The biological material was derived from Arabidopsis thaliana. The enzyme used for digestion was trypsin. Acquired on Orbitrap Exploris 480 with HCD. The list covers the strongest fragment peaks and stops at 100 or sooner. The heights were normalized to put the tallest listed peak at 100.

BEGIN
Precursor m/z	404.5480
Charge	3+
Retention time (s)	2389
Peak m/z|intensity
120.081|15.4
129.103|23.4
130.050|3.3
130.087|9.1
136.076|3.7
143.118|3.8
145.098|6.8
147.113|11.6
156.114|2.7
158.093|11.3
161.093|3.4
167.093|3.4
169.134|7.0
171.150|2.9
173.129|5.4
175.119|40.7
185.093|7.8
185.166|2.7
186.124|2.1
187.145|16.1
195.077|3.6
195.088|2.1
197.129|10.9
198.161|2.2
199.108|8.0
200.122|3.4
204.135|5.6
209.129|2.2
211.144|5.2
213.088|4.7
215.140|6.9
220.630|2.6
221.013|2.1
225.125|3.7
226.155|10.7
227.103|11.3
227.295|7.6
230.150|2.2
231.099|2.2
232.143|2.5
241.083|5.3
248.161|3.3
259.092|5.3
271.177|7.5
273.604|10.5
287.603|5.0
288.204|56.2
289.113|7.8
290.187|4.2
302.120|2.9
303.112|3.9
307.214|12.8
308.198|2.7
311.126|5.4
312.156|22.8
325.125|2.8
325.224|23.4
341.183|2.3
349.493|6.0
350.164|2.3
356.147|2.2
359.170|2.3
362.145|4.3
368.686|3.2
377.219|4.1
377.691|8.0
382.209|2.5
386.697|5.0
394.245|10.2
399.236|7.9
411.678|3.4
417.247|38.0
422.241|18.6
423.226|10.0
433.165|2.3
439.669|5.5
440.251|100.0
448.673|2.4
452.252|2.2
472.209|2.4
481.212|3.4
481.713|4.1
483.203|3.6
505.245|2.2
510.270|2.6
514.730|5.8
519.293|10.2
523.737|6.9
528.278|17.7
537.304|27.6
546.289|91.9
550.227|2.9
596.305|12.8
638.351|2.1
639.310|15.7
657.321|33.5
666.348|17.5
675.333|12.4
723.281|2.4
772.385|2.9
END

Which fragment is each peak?
175.119: y1, 288.204: y2, 417.247: y3, 209.129: y3(2+), 546.289: y4, 675.333: y5, 772.385: y6, 386.697: y6(2+), 226.155: b2, 325.224: b3, 440.251: b4, 220.630: b4(2+), 537.304: b5, 666.348: b6, 158.093: y1-NH3, 271.177: y2-NH3, 399.236: y3-H2O, 200.122: y3-H2O(2+), 528.278: y4-H2O, 657.321: y5-H2O, 377.691: y6-H2O(2+), 307.214: b3-H2O, 308.198: b3-NH3, 422.241: b4-H2O, 423.226: b4-NH3, 519.293: b5-H2O, 198.161: a2, 638.351: a6, 169.134: PV-CO internal, 185.093: DP-CO internal, 197.129: PV internal, 199.108: PE-CO internal, 213.088: DP internal, 227.103: PE internal, 231.099: EE-CO internal, 241.083: EE-H2O internal, 259.092: EE internal, 312.156: PVD internal, 356.147: PEE internal

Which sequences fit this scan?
{"KPVDPEEELR": "99%"}

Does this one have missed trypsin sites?
No missed cleavages.

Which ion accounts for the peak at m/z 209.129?
mz=209.129; ion=y3(2+); description=the last 3 residues (ELR), charge 2+

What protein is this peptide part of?
Dynamin-2B (DRP2B, Q9LQ55), residues 729 to 738 (not unique: other genes encoding it, 3).